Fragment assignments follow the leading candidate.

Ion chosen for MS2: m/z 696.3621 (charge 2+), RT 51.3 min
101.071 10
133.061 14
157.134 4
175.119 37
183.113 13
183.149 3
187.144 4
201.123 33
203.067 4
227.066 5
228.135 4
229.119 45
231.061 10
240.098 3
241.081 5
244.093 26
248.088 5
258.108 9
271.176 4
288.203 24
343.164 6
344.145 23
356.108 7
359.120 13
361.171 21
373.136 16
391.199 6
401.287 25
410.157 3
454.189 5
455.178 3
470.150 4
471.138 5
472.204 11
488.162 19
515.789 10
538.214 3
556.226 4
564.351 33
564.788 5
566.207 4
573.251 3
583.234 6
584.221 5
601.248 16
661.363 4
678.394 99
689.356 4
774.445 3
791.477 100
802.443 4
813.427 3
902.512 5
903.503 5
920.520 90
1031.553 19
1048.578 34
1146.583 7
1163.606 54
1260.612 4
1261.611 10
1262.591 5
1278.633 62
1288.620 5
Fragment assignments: y1 at 175.119; y2 at 288.203; y3 at 401.287; y4 at 564.351; y5 at 678.394; y6 at 791.477; y7 at 920.520; y8 at 1048.578; y9 at 1163.606; y10 at 1278.633; b2 at 229.119; b3 at 344.145; b4 at 472.204; b5 at 601.248; y2-17 at 271.176; y5-17 at 661.363; y6-17 at 774.445; y7-18 at 902.512; y8-17 at 1031.553; y8-18(2+) at 515.789; y9-17 at 1146.583; y10-18 at 1260.612; y10-17 at 1261.611; b4-18 at 454.189; b4-17 at 455.178; b5-18 at 583.234; b5-17 at 584.221; a2 at 201.123; a5 at 573.251; int DD-28 at 203.067; int IN at 228.135; int DD at 231.061; int QE-18 at 240.098; int DQ at 244.093; int QE at 258.108; int DDQ at 359.120; int DQE at 373.136; int INY at 391.199; int DDQE at 488.162; imm. Q at 101.071; y7-18 isotope at 903.503
ID: IDDQEINYLLR, 99%
Monoisotopic mass: 1390.7092 Da
Error: +0.3 ppm
Explained intensity: 87%
Species: Photorhabdus laumondii
Measured neutral mass: 1390.710 Da

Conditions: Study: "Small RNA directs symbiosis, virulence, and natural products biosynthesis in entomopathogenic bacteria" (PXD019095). Organism: Photorhabdus laumondii. Digestion: trypsin. Analysis was carried out on Q Exactive.